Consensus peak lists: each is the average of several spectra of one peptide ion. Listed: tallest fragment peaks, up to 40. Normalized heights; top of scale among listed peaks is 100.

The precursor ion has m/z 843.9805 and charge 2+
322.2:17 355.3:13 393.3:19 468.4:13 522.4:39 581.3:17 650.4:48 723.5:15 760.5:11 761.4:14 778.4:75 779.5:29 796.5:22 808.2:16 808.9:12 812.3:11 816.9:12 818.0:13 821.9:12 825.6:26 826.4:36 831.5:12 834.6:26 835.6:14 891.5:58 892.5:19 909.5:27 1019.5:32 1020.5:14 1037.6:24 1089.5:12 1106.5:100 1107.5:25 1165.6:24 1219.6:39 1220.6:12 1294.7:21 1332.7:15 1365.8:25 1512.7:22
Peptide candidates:
#1 LQLLLSQLQQEAFR (0.99)
PTMs: none
Formula: C76H127N21O22
Theoretical neutral mass: 1685.9465 Da
Protein match: Transcription factor pcr1 (pcr1, Q09926)
Position in protein: 52-65
Organism: Schizosaccharomyces pombe
Stretches of unproven order: L1-Q2
Assigned peaks:
y2: 322.2
b3: 355.3
y3: 393.3
b4: 468.4
y4: 522.4
b5: 581.3
y5 or b6-H2O: 650.4
y12++: 723.5
y6-NH3: 761.4
y6: 778.4
y6 M+1: 779.5
b7: 796.5
y7: 891.5
b8: 909.5
y8: 1019.5
y8 M+1: 1020.5
b9: 1037.6
y9-NH3: 1089.5
y9: 1106.5
y9 M+1: 1107.5
b10: 1165.6
y10: 1219.6
y10 M+1: 1220.6
b11: 1294.7
y11: 1332.7
b12: 1365.8
b13: 1512.7

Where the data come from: Sampled organism(s): Schizosaccharomyces pombe. Frag. method: CID. Fragment tolerance: 0.5 m/z.